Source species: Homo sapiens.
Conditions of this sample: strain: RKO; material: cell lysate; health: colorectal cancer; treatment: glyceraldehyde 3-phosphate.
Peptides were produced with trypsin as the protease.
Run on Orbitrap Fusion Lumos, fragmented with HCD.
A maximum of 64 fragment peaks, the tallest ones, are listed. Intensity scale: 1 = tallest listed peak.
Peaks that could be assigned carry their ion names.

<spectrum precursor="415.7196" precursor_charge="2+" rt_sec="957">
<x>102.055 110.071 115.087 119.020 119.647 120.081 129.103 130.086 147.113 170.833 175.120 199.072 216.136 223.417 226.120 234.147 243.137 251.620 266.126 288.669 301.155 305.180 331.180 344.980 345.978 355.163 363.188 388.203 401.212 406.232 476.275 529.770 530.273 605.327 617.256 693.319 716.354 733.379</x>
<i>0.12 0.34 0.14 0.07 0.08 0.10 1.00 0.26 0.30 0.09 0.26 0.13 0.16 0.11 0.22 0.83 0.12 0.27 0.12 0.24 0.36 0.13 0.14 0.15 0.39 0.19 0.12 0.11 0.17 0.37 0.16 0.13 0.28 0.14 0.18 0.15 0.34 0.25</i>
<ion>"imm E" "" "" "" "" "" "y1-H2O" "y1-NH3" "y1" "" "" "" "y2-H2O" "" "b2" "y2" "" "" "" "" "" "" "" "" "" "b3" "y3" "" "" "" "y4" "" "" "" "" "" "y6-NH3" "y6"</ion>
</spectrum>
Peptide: PQELESK (almost certain)
PTMs: none
Error: +7.8 ppm
Protein match: Kynurenine--oxoglutarate transaminase 3 (KYAT3, Q6YP21)
Residues: 197-203
Protein's organism: Homo sapiens
Neutral mass: 829.425 Da
Peptide ends: one end was not made by the enzyme
Order not fixed by the main ion series: none